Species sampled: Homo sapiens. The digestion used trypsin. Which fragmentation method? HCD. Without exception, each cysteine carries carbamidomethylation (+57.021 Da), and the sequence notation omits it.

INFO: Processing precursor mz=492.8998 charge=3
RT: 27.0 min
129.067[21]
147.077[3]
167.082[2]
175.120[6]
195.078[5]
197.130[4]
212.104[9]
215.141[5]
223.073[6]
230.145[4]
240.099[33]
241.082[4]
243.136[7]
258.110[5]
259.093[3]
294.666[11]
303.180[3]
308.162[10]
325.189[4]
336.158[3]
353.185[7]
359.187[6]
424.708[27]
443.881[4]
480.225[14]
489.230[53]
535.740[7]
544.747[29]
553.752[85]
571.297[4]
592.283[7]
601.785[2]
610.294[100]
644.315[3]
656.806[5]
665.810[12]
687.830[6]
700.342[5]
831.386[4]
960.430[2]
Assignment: EQLEEMEERQR 0.99
Molecular formula: C58H97N19O24S
Mass error: +6.8 ppm
Share of listed intensity explained: 81%
Cleavages seen: 9 of 10
Protein: Syncoilin (SYNC, Q9H7C4)
Protein positions: 412-422
Observed mass: 1475.678 Da
Residues whose order the peaks leave open: E1-Q2
Matched peaks: 175.120: y1, 215.141: int. LE-CO, 230.145: y3++, 240.099: b2-H2O, 241.082: b2-NH3, 243.136: int. LE, 258.110: b2, 259.093: int. EE, 294.666: y4++, 303.180: y2, 353.185: b3-H2O, 359.187: y5++, 424.708: y6++, 480.225: y7-H2O++, 489.230: y7++, 544.747: y8-H2O++, 553.752: y8++, 571.297: y4-NH3, 601.785: y9-NH3++, 610.294: y9++, 665.810: y10-NH3++, 700.342: y5-NH3, 831.386: y6-NH3, 960.430: y7-NH3